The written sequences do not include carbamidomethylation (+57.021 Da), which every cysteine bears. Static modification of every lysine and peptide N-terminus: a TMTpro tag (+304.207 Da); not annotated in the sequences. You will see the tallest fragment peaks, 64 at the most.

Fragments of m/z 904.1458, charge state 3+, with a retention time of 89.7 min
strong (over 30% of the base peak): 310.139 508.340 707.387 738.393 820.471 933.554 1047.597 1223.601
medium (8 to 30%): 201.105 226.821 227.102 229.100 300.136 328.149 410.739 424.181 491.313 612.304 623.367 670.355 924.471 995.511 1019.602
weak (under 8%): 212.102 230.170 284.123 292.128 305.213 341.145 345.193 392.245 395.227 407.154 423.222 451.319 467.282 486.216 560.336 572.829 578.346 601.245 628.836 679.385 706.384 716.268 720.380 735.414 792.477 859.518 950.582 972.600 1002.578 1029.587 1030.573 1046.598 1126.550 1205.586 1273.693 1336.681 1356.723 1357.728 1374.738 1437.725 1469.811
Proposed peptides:
- SVSELLNPETLPMAWDN(deam)GK | 99%
Precursor error: -0.9 ppm
Backbone bonds with an ion: 17 of 18
Protein match: Uncharacterized protein (Bd2211, Q6ML12)
Residues: 79-97
Neutral mass: 2709.416 Da
Residues the ladder does not order: P8-E9
Peak labels: y(1) (451.319), y(2) (508.340), y(3) (623.367), y(4) (738.393), y(5) (924.471), y(6) (995.511), y(7) (1126.550), y(8) (1223.601), y(8)++ (612.304), y(9) (1336.681), y(10) (1437.725), b(1) (392.245), b(2) (491.313), b(3) (578.346), b(4) (707.387), b(5) (820.471), b(6) (933.554), b(7) (1047.597), b(9) (1273.693), b(10) (1374.738), y(4)-H2O (720.380), y(8)-H2O (1205.586), b(3)-H2O (560.336), b(7)-H2O (1029.587), b(7)-NH3 (1030.573), b(10)-H2O (1356.723), b(11)-H2O (1469.811), a(5) (792.477), a(7) (1019.602), internal PM-CO (201.105), internal NP (212.102), internal PE (227.102), internal PM (229.100), internal PMA (300.136), internal PET-H2O (310.139), internal PET (328.149), internal NPE (341.145), internal PMAW (486.216), internal PMAWD (601.245), internal PMAWDN(deam) (716.268), tag ion (305.213), b(10)-H2O isotope (1357.728)

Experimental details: Proteins were subjected to digestion with trypsin. Mass spectrometer: Orbitrap Fusion Lumos.